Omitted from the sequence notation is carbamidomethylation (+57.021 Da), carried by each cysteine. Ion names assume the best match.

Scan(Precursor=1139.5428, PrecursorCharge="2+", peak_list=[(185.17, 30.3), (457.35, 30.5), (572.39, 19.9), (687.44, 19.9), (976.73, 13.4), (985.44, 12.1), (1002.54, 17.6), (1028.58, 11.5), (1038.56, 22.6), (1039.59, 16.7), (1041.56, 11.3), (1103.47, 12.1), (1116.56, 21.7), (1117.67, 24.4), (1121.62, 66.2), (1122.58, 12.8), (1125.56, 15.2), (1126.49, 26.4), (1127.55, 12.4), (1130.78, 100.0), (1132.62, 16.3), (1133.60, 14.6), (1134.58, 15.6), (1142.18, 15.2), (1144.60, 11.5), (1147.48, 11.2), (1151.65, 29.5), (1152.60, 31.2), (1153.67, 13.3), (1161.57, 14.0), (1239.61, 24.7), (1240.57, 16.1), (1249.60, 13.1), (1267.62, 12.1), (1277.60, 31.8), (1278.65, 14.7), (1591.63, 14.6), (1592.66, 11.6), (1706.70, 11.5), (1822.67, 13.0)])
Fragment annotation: nothing assigned
Suggested sequence: no peptide assigned
Neutral mass: 2277.071 Da

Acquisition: Taxonomy: Homo sapiens. Acquired on Orbitrap Fusion. Fragment tolerance: 0.5 m/z.